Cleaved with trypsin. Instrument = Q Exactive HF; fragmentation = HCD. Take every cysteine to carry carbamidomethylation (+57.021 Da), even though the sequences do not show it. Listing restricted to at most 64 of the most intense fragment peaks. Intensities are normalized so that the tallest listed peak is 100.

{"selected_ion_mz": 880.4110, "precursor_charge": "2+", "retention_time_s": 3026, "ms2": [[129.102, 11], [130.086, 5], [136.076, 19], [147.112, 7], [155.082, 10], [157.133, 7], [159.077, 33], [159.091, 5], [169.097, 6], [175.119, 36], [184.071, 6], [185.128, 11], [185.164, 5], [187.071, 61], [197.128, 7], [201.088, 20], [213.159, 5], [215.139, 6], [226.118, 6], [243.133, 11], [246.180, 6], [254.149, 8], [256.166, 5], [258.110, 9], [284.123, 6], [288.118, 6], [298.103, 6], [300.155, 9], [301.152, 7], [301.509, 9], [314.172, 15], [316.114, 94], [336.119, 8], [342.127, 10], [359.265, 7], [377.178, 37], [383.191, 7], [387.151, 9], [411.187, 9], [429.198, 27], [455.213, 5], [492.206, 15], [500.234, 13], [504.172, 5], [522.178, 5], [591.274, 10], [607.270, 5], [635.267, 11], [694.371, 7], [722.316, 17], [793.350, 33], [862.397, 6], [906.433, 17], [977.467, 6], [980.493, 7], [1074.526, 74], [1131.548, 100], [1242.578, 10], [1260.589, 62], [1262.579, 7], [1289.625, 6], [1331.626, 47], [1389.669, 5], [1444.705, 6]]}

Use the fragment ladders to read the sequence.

The precursor at m/z 880.4110, charge 2+, has a neutral mass of 1758.807 Da.

y ions read from the C-terminal end; the starting point is water plus a proton (19.018):
y1 175.119: +156.101 = R
y3 377.178: +202.059 = a gap that fits A + M, or D + S (order open)
y4 492.206: +115.028 = D
y5 591.274: +99.068 = V
y6 722.316: +131.042 = M
y7 793.350: +71.034 = A
y8 906.433: +113.083 = L/I
y9 977.467: +71.034 = A
y10 1074.526: +97.059 = P
y11 1131.548: +57.022 = G
y12 1260.589: +129.041 = E
y13 1331.626: +71.037 = A
y14 1444.705: +113.079 = L/I
Interval from the last y ion to the full peptide (MH+): 315.11 = a gap that fits E + W (order open)

b ladder, starting at 1.007 for a proton, read from the N-terminus:
b? 187.071: +186.064 = a gap that fits W, or A + D, or E + G (order open)
b? 316.114: +129.043 = E
b? 429.198: +113.084 = L/I
b? 500.234: +71.036 = A

These singly charged ions give only part of the sequence: <186.064>ELAEGPALAMVD<202.059>R. Each L may be isoleucine.

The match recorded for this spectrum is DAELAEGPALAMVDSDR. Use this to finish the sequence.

The gap of 186.064 is DA, calculated 186.064.
The gap of 202.059 is SD, calculated 202.059.
Total: 1758.809 Da calculated, 1758.807 Da from the precursor.

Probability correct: 99%
Labelled peaks:
155.08 → int. GP
157.13 → int. LA-CO
159.08 → a2
169.10 → int. PA
175.12 → y1
185.13 → int. LA
187.07 → b2
201.09 → int. AE
215.14 → int. EL-CO
226.12 → int. GPA
243.13 → int. EL
256.17 → int. ALA
258.11 → int. AEG
284.12 → int. EGP
288.12 → a3
298.10 → b3-H2O
314.17 → int. AEL
316.11 → b3
377.18 → y3
411.19 → b4-H2O
429.20 → b4
492.21 → y4
500.23 → b5
591.27 → y5
722.32 → y6
793.35 → y7
906.43 → y8
977.47 → y9
1074.53 → y10
1131.55 → y11
1242.58 → y12-H2O
1260.59 → y12
1331.63 → y13
1444.71 → y14